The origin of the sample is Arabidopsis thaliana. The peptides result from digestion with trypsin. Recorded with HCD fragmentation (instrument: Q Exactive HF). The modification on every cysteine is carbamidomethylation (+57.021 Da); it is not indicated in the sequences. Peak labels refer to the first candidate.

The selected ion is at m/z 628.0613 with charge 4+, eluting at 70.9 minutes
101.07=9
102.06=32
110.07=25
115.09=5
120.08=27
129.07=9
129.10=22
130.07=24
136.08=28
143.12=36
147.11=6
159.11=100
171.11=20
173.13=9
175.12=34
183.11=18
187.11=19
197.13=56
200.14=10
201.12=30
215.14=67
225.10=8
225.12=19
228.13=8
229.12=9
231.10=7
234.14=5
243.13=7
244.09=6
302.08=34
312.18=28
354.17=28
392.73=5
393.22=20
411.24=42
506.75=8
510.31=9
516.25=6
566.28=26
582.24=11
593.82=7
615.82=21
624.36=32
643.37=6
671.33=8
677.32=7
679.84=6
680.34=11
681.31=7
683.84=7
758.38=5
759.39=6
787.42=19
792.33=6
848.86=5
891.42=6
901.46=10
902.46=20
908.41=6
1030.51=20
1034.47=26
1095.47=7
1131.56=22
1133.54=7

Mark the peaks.
175.12 = y1; 312.18 = y2; 411.24 = y3; 510.31 = y4; 624.36 = y5; 787.42 = y6; 901.46 = y7; 1030.51 = y8; 1131.56 = y9; 566.28 = y9++; 615.82 = y10++; 679.84 = y11++; 680.34 = y17+++; 243.13 = b2; 506.75 = y8-H2O++; 671.33 = y11-NH3++; 225.12 = b2-H2O; 354.17 = b3-H2O; 677.32 = b6-H2O; 1034.47 = b9-H2O; 1133.54 = b10-H2O; 102.06 = a1; 215.14 = a2; 159.11 = internal-VS-CO; 173.13 = internal-VT-CO; 183.11 = internal-VT-H2O; 187.11 = internal-VS; 200.14 = internal-VQ-CO; 201.12 = internal-VT; 225.10 = internal-SH; 228.13 = internal-VQ; 229.12 = internal-EV; 231.10 = internal-TE; 244.09 = internal-EN; 101.07 = imm Q; 110.07 = imm H; 136.08 = imm Y

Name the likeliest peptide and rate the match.
EIEVSHWGNVQVTENYNVVHR (99%)

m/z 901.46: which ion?
The ion y7 accounts for m/z 901.46: the last 7 residues (NYNVVHR), charge 1+.

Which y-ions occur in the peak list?
y1, y2, y3, y4, y5, y6, y7, y8, y9, y10, y11 and y17.

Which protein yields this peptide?
Dolichyl-diphosphooligosaccharide--protein glycosyltransferase subunit 1A (OST1A, Q9SFX3), residues 232 to 252; the same sequence is also encoded elsewhere (other genes: 2).